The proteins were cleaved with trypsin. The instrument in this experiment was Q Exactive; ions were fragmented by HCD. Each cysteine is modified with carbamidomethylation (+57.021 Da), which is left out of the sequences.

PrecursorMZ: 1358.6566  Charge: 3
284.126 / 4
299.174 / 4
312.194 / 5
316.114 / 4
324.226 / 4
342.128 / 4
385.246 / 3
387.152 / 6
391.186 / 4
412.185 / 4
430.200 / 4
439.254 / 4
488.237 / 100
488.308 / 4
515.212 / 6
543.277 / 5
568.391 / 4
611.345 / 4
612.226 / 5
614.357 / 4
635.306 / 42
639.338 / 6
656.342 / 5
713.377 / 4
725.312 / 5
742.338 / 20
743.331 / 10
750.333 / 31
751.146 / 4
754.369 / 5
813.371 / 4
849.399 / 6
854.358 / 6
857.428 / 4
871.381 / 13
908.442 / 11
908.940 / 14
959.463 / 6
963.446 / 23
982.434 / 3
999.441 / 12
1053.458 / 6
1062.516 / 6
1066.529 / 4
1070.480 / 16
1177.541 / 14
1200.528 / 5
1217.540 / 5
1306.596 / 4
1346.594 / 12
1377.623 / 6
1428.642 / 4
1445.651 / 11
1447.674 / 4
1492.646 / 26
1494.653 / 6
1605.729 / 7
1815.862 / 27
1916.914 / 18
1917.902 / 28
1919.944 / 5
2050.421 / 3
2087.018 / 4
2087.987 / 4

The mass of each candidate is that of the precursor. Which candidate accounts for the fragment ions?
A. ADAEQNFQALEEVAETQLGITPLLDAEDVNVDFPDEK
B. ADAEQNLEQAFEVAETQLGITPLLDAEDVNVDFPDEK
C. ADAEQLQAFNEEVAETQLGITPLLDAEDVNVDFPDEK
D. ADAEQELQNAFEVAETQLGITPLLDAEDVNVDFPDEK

Pick B, ADAEQNLEQAFEVAETQLGITPLLDAEDVNVDFPDEK. How many b and y ions match? 21 for A, 25 for B, 21 for C and 23 for D.

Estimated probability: 99%
Fragment matches:
y3: 391.186
y4: 488.237
y5: 635.306
y6: 750.333
y7: 849.399
y8: 963.446
y9: 1062.516
y10: 1177.541
y11: 1306.596
y12: 1377.623
y13: 1492.646
y14: 1605.729
y16: 1815.862
y16++: 908.442
y17: 1916.914
y19: 2087.018
b4: 387.152
b5: 515.212
b7: 742.338
b8: 871.381
b9: 999.441
b10: 1070.480
b11: 1217.540
b12: 1346.594
b13: 1445.651
b6-NH3: 612.226
b7-NH3: 725.312
b8-NH3: 854.358
b10-NH3: 1053.458
b11-NH3: 1200.528
b13-NH3: 1428.642
internal QLG: 299.174
internal ITP: 312.194
internal DAE: 316.114
internal LGIT: 385.246
internal PLLD: 439.254
internal PLLDAE: 639.338
y16++ isotope: 908.940
y17 isotope: 1917.902